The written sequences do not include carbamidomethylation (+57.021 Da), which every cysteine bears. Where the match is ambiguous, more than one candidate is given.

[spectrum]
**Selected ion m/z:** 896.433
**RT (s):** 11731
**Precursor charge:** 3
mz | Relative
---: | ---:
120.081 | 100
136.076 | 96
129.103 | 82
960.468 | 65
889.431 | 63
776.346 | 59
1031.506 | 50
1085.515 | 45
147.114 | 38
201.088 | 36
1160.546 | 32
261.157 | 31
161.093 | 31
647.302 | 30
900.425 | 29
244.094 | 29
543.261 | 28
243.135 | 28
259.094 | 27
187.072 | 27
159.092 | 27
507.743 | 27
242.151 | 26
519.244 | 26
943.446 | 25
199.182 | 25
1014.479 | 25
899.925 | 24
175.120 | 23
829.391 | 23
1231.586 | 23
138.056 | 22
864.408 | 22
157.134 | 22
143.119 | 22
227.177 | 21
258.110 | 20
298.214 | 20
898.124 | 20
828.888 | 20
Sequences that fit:
- EAEKDELQAALEEAEAALEQEENK	99%
Elemental formula: C111H179N29O48
Intensity explained: 67%
Bonds covered: 14 of 23
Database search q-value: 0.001
Measured neutral mass: 2686.277 Da
Termini: one end was not made by the enzyme
Residues whose order the peaks leave open: E1-A2, E3-Q8, L11-E13
Assigned peaks:
129.103 → y1-H2O+
147.114 → y1+
201.088 → b2+
242.151 → int. LQ
243.135 → int. EL
244.094 → int. EN
258.110 → int. EQ
259.094 → int. EE
261.157 → y2+
507.743 → b9++
519.244 → y4+
543.261 → b10++
647.302 → y5+
776.346 → y6+
828.888 → b15++
829.391 → b15++ M+1
864.408 → b16++
889.431 → y7+
899.925 → b17++
900.425 → b17++ M+1
943.446 → b8+
960.468 → y8+
1014.479 → b9+
1031.506 → y9+
1085.515 → b10+
1160.546 → y10+
1231.586 → y11+

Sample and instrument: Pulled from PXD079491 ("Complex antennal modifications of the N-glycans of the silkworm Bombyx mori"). In terms of species, the sample is from Bombyx mori. Silkworm proteins, HILIC-enriched and trypsin-digested in solution (or gel bands in-gel digested), run on an Ultimate 3000 nano-HPLC with PepMap precolumn and a Q Exactive HF by LC-MS/MS. The sample: extract: HILIC glycopeptide enrichment, trypsin in-solution digest. Digestion of the proteins employed trypsin. Precursors were fragmented using HCD; instrument: Q Exactive HF.